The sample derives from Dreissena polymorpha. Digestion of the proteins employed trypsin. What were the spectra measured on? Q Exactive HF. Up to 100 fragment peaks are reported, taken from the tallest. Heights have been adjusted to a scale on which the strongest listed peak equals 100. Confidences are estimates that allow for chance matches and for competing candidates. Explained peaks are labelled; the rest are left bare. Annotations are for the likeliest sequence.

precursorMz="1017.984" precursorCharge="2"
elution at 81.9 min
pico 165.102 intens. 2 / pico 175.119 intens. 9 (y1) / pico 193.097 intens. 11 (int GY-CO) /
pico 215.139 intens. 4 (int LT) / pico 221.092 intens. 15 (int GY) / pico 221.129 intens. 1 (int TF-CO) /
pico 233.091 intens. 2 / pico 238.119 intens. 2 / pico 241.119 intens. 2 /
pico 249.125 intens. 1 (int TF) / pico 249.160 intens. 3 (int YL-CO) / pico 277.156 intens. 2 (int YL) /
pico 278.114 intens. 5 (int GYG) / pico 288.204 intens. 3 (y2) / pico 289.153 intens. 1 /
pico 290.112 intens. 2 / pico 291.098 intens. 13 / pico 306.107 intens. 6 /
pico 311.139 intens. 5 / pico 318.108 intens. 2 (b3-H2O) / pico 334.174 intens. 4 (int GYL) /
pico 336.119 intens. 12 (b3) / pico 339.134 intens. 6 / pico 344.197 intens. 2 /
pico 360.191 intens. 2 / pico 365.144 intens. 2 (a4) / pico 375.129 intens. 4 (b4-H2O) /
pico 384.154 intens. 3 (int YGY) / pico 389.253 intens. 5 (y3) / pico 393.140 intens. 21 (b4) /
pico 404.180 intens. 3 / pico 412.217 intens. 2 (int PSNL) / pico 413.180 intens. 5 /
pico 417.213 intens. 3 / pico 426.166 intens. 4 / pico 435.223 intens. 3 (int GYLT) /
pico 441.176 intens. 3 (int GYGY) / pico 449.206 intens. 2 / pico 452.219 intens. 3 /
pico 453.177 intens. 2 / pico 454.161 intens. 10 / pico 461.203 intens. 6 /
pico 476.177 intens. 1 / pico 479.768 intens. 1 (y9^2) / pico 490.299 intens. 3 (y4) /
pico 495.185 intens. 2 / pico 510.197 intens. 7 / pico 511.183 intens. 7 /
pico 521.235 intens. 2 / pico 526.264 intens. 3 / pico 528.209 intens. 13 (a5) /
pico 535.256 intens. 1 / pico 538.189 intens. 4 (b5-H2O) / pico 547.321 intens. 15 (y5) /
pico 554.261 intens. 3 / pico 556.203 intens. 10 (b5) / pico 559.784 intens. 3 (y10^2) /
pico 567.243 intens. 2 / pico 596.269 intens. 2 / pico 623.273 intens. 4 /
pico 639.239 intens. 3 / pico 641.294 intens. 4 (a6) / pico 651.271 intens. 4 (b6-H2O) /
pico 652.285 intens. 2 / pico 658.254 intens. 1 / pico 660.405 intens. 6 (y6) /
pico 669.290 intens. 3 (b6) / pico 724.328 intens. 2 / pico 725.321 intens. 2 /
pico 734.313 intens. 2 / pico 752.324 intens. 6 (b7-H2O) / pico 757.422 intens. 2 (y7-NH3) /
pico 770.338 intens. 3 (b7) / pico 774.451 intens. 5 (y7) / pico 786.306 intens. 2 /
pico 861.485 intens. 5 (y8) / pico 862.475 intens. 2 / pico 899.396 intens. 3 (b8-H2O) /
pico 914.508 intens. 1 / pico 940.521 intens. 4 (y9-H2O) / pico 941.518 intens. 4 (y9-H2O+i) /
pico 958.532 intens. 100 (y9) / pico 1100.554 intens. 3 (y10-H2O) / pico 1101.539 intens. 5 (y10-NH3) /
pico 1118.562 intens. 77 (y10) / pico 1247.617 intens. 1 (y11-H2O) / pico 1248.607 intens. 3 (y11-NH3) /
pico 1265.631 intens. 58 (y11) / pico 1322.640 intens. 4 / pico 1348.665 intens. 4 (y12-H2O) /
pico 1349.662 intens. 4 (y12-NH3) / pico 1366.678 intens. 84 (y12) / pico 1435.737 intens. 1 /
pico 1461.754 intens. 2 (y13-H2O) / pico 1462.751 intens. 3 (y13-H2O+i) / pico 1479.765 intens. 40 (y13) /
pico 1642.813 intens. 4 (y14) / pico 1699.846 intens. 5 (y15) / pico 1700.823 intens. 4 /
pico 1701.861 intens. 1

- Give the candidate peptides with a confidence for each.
  DGYGYLTFC[Carbamidomethyl]PSNLGTTLR
Conf.: confident, 99%
Alternative assignments: n/a